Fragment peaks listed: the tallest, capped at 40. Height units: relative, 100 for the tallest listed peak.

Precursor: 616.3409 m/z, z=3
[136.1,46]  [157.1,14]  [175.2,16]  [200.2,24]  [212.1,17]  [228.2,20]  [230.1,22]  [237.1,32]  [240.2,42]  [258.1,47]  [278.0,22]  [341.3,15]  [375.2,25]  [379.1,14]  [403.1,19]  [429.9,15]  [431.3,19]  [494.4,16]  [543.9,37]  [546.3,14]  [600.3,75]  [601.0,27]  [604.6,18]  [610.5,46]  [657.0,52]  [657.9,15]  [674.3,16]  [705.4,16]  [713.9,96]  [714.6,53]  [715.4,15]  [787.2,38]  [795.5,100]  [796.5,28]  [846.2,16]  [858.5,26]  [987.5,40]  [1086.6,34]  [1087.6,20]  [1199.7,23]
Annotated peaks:
mz,ion
136.1,imm. Y
157.1,b(2)+
175.2,y(1)+
230.1,a(3)+
258.1,b(3)+
403.1,b(4)-H2O+
429.9,y(7)++
431.3,y(3)+
494.4,y(8)++
543.9,y(9)++
546.3,y(4)+
600.3,y(10)++
610.5,parent-H2O+++
657.0,y(11)++
674.3,y(5)+
713.9,y(12)++
795.5,y(13)++
846.2,y(14)++
858.5,y(7)+
987.5,y(8)+
1086.6,y(9)+
1087.6,y(9)+ isotope
1199.7,y(10)+
Best candidate: (+27.99)-GATYNIIVEALKDQKR
Match confidence: good
Elemental formula: C81H135N23O26 | Monoisotopic mass: 1845.9949 Da | Precursor mass error: +3.2 ppm | Bond coverage: 12 of 15 | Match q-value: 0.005 | Observed mass: 1846.001 Da

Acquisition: The sample was prepared from Sus scrofa domesticus. The study asks which proteins in seminal plasma extracellular vesicles relate to sperm motility in boars. Eight Duroc boars were split into high and low sperm motility groups (four each), and vesicle proteomes were compared by label-free LC-MS/MS alongside whole-transcriptome sequencing. Extracellular vesicles isolated by differential ultracentrifugation and 0.22 µm filtration; lysed in 8 M urea, trypsin digested; nano-LC C18 75 min gradient on UltiMate 3000 coupled to Orbitrap Fusion Lumos, positive mode, data-dependent acquisition. The sample: strain: Duroc; material: seminal plasma extracellular vesicles; method: nano-LC C18, Orbitrap Fusion Lumos, positive mode, data-dependent acquisition. The protease here was trypsin. Peptides were fragmented with HCD. MS2 resolution: low (0.5 m/z tolerance).